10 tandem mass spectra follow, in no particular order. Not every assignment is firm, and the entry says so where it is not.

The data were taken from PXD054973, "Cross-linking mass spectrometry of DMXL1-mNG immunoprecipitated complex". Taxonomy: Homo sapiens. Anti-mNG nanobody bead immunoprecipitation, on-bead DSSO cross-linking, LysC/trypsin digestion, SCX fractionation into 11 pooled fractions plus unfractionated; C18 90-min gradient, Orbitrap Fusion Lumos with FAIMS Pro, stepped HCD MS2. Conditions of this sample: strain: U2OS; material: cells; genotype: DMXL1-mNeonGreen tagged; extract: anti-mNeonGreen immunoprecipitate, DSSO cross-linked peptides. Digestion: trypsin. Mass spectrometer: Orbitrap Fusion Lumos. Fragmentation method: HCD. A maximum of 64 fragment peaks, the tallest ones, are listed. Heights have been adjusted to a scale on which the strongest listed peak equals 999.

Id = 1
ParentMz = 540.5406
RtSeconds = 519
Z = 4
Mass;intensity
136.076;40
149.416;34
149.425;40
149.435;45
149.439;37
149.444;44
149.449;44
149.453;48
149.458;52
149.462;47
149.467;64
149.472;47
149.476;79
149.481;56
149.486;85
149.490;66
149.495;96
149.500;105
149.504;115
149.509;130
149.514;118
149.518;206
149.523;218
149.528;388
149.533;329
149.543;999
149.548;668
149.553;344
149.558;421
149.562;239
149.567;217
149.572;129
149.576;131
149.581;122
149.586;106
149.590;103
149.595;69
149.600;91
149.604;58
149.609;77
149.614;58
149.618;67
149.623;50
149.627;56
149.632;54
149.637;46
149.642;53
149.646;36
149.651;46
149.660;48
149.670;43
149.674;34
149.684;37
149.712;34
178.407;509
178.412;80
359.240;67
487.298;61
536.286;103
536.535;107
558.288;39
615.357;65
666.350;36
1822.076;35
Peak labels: 359.240 -> y3, 487.298 -> y4, 536.286 -> precursor-NH3⁴⁺, 536.535 -> precursor-NH3⁴⁺ iso1, 558.288 -> b14³⁺, 615.357 -> y5, 666.350 -> y11²⁺
Rank 1: RLEQSTLHVHQSQQQALR (confidence 60%); alternatively anything else (confidence 40%)

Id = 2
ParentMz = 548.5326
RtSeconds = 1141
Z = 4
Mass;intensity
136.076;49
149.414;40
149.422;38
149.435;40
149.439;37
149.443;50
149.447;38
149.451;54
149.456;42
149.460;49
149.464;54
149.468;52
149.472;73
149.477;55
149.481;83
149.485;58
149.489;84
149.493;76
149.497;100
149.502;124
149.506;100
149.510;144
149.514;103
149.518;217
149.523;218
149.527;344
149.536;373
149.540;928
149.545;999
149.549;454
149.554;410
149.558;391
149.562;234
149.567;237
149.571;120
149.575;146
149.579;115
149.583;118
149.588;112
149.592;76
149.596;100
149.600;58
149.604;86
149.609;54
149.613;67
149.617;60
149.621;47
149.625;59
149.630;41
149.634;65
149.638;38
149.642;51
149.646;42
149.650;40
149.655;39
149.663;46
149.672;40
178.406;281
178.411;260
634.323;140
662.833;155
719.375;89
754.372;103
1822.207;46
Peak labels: 634.323 -> y10²⁺, 662.833 -> y11²⁺, 719.375 -> y12²⁺, 754.372 -> b7
Rank 1: LHSSSLELGPRPLEQENER (confidence 60%); alternatively anything else (confidence 40%)

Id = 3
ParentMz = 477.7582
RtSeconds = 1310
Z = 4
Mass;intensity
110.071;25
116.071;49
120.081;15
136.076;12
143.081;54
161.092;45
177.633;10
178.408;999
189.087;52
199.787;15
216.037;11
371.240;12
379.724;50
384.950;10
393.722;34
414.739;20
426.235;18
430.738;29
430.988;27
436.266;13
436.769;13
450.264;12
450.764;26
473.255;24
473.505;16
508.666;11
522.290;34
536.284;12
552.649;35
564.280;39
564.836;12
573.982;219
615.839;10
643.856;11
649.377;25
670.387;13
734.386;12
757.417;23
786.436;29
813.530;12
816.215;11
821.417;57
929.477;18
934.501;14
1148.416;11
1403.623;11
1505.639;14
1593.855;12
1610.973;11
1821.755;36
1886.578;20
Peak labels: 110.071 -> imm H, 161.092 -> a2, 189.087 -> b2, 371.240 -> y3-CH4SO, 430.738 -> y15⁴⁺, 430.988 -> y15⁴⁺ iso1, 473.255 -> precursor-H2O⁴⁺, 473.505 -> precursor-NH3⁴⁺, 536.284 -> y9²⁺, 564.280 -> y4, 573.982 -> y15³⁺, 649.377 -> int PGLRPQ, 670.387 -> y6-CH4SO, 734.386 -> y6, 757.417 -> y7-CH4SO, 821.417 -> y7, 934.501 -> y8
Rank 1: STPGLRPQHLSGLEM(ox)IR (confidence 90%)
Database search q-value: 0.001; Protein match: RNA 3'-terminal phosphate cyclase (RTCA, O00442)

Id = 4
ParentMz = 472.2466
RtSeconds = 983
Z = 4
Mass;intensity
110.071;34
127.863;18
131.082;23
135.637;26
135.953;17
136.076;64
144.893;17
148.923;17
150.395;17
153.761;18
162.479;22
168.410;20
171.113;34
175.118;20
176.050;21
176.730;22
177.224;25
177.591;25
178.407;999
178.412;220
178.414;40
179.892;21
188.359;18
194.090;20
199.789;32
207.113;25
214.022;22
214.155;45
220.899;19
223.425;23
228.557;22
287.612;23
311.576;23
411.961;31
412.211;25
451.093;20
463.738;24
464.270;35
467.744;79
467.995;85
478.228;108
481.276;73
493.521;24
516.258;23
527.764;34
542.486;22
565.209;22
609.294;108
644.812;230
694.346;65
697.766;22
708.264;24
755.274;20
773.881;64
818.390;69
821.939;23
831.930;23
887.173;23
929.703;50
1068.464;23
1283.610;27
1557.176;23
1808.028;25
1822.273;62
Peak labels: 110.071 -> imm H, 136.076 -> imm Y, 175.118 -> y1, 214.155 -> a2, 411.961 -> y15⁴⁺, 412.211 -> y15⁴⁺ iso1, 467.744 -> precursor-H2O⁴⁺, 467.995 -> precursor-NH3⁴⁺, 478.228 -> y8²⁺, 481.276 -> b5-H2O, 527.764 -> y9²⁺, 609.294 -> y10²⁺, 644.812 -> y11²⁺, 694.346 -> y12²⁺, 818.390 -> y7
Rank 1: QIVSAVAYVHSQGYAHR (confidence 90%)
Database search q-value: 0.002; Protein match: Maternal embryonic leucine zipper kinase (MELK, Q14680)

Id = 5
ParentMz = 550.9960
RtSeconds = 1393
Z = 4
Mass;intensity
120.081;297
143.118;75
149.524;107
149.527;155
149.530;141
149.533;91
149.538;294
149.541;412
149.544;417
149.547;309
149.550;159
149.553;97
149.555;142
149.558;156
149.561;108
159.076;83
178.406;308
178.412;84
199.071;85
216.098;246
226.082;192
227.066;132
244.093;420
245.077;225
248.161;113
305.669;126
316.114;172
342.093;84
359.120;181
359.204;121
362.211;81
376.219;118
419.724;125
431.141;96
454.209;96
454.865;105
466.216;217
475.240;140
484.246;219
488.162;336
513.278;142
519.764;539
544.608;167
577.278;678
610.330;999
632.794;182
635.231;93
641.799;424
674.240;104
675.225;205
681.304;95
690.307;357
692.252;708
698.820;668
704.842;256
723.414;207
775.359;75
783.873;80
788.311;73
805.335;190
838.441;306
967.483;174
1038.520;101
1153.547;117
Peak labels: 120.081 -> imm F, 216.098 -> a2, 226.082 -> b2-H2O, 227.066 -> b2-NH3, 244.093 -> b2, 245.077 -> int ED, 248.161 -> y2, 305.669 -> y5²⁺, 316.114 -> int EDA, 342.093 -> b3-NH3, 359.120 -> b3, 362.211 -> y6²⁺, 376.219 -> y3, 419.724 -> y7²⁺, 431.141 -> int DAED, 466.216 -> y12³⁺, 475.240 -> y8-H2O²⁺, 484.246 -> y8²⁺, 488.162 -> b4, 513.278 -> y4, 519.764 -> y9²⁺, 577.278 -> y10²⁺, 610.330 -> y5, 632.794 -> y11-H2O²⁺, 635.231 -> b5, 641.799 -> y11²⁺, 674.240 -> b6-H2O, 675.225 -> b6-NH3, 690.307 -> y12-NH3²⁺, 692.252 -> b6, 698.820 -> y12²⁺, 723.414 -> y6, 775.359 -> y14-NH3²⁺, 783.873 -> y14²⁺, 788.311 -> b7-NH3, 805.335 -> b7, 838.441 -> y7, 967.483 -> y8, 1038.520 -> y9, 1153.547 -> y10
Rank 1: NEDEFGLNEDAEDLPHQTK (confidence 99%)
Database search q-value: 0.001; Protein match: DmX-like protein 1 (DMXL1, Q9Y485)

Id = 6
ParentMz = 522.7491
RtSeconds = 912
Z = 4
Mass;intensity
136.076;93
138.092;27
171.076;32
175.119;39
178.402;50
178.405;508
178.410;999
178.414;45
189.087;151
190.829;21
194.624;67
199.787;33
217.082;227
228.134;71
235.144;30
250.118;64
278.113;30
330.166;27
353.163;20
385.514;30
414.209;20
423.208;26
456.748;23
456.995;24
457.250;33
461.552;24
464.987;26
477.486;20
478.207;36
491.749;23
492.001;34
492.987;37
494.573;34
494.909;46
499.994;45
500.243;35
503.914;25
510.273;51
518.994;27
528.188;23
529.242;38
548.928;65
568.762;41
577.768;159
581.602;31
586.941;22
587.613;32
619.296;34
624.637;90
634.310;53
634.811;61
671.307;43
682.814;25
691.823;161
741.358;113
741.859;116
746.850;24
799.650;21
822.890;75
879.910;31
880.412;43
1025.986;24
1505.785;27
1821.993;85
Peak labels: 136.076 -> imm Y, 175.119 -> y1, 189.087 -> a2, 194.624 -> y3²⁺, 217.082 -> b2, 330.166 -> b3, 353.163 -> y9³⁺, 385.514 -> y10³⁺, 423.208 -> y11³⁺, 461.552 -> y12³⁺, 494.573 -> y13³⁺, 494.909 -> y13³⁺ iso1, 529.242 -> y9²⁺, 548.928 -> y14³⁺, 568.762 -> y10-H2O²⁺, 577.768 -> y10²⁺, 586.941 -> y15³⁺, 619.296 -> b11-H2O²⁺, 624.637 -> y16³⁺, 634.310 -> y11²⁺, 634.811 -> y11²⁺ iso1, 682.814 -> y12-H2O²⁺, 691.823 -> y12²⁺, 741.358 -> y13²⁺, 741.859 -> y13²⁺ iso1, 822.890 -> y14²⁺, 879.910 -> y15²⁺, 880.412 -> y15²⁺ iso1
Rank 1: SELNYVDIPHSNSEDGRR (confidence 99%)
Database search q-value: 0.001; Protein match: E3 ubiquitin-protein ligase SHPRH (SHPRH, Q149N8)

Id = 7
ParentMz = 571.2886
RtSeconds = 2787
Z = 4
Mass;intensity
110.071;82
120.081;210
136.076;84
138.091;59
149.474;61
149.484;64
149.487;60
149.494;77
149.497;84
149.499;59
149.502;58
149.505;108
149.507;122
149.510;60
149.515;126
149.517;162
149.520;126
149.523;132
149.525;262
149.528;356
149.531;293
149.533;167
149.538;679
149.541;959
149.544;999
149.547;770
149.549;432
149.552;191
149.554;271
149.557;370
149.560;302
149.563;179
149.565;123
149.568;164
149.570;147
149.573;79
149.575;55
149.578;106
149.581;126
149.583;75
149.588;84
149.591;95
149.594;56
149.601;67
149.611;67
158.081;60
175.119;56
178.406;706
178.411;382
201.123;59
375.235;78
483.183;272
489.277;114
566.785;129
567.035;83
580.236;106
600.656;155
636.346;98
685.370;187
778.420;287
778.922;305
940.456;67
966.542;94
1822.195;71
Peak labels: 110.071 -> imm H, 120.081 -> imm F, 175.119 -> y1, 375.235 -> y3, 483.183 -> b4, 489.277 -> y4, 566.785 -> precursor-H2O⁴⁺, 567.035 -> precursor-NH3⁴⁺, 580.236 -> b5, 600.656 -> y15³⁺, 636.346 -> y5, 685.370 -> y11²⁺, 778.420 -> y13²⁺, 778.922 -> y13²⁺ iso1
Rank 1: HTEDPFSVHRPETLFNISR (confidence 90%)
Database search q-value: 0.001; Protein match: Intraflagellar transport protein 122 homolog (IFT122, Q9HBG6)

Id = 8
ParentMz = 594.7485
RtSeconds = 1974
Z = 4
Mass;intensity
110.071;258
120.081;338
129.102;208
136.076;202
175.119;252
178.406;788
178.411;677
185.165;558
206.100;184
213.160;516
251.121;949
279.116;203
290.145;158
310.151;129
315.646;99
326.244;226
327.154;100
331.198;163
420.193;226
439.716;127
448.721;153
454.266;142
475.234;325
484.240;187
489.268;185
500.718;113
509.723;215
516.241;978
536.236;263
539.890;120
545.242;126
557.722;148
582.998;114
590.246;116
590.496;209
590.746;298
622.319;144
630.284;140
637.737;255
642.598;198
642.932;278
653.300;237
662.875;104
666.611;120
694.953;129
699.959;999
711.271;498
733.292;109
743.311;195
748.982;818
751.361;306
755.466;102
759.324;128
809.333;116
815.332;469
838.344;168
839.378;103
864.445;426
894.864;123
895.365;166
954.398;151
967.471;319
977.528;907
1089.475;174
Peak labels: 110.071 -> imm H, 120.081 -> imm F, 175.119 -> y1, 251.121 -> a2, 279.116 -> b2, 290.145 -> y2, 310.151 -> int TAH, 327.154 -> y5²⁺, 420.193 -> y6²⁺, 516.241 -> y4, 539.890 -> y12³⁺, 557.722 -> y8²⁺, 590.246 -> precursor-H2O⁴⁺, 590.496 -> precursor-NH3⁴⁺, 590.746 -> precursor-NH3⁴⁺ iso1, 637.737 -> y9²⁺, 642.598 -> y15³⁺, 642.932 -> y15³⁺ iso1, 653.300 -> y5, 699.959 -> y17³⁺, 711.271 -> y10²⁺, 748.982 -> y18³⁺, 759.324 -> b7, 809.333 -> y12²⁺, 839.378 -> y6, 894.864 -> y14²⁺, 895.365 -> y14²⁺ iso1, 954.398 -> y7
Rank 1: MFTAHNGPVFC(cam)C(cam)DWHPEDR (confidence 99%)
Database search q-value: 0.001; Protein match: GATOR2 complex protein WDR24 (WDR24, Q96S15)

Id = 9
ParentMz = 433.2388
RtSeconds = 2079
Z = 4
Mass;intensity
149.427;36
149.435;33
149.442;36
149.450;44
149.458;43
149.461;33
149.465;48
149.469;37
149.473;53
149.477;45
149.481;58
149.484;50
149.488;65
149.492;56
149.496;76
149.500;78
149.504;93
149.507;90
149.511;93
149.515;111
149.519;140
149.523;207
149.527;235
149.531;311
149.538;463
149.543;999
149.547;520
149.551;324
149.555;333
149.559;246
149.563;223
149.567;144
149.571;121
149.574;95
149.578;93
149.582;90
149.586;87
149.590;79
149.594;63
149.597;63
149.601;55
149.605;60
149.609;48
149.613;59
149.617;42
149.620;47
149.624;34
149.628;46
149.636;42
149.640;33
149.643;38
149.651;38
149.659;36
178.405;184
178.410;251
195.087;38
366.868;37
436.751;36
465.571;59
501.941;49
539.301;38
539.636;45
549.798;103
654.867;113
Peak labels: 366.868 -> y9³⁺, 436.751 -> y7²⁺, 539.301 -> y14³⁺, 539.636 -> y14³⁺ iso1, 549.798 -> y9²⁺, 654.867 -> y11²⁺
Rank 1: GGLGHPLPELADELRR (confidence 90%)
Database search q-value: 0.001; Protein match: Semaphorin-4C (SEMA4C, Q9C0C4)

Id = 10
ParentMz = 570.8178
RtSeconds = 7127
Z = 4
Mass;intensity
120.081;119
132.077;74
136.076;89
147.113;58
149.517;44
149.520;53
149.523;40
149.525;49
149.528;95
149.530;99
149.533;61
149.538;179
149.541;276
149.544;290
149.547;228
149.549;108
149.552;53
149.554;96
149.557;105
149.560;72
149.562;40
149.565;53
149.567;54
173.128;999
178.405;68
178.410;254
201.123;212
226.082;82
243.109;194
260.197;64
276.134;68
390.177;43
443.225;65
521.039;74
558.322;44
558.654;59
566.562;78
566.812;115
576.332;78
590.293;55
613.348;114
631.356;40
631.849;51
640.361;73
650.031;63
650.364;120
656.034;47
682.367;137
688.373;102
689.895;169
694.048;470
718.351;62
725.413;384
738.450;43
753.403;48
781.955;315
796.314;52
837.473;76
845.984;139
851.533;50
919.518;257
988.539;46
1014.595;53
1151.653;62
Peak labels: 120.081 -> imm F, 136.076 -> imm Y, 147.113 -> y1, 173.128 -> a2, 201.123 -> b2, 243.109 -> int NQ, 260.197 -> y2, 276.134 -> int QF, 390.177 -> int NQF, 443.225 -> b4, 566.562 -> precursor-NH3⁴⁺, 566.812 -> precursor-NH3⁴⁺ iso1, 576.332 -> y9²⁺, 590.293 -> b5, 613.348 -> y15³⁺, 631.356 -> y10-H2O²⁺, 631.849 -> y10-NH3²⁺, 640.361 -> y10²⁺, 656.034 -> y16³⁺, 689.895 -> y11²⁺, 694.048 -> y17³⁺, 718.351 -> b6, 725.413 -> y12²⁺, 738.450 -> y6, 781.955 -> y13²⁺, 837.473 -> y14-NH3²⁺, 845.984 -> y14²⁺, 851.533 -> y7, 919.518 -> y15²⁺, 1014.595 -> y8, 1151.653 -> y9
Rank 1: SLNQFQIAVQHYLHELVIK (confidence 99%)
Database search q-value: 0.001; Protein match: Regulator of MON1-CCZ1 complex (RMC1, Q96DM3)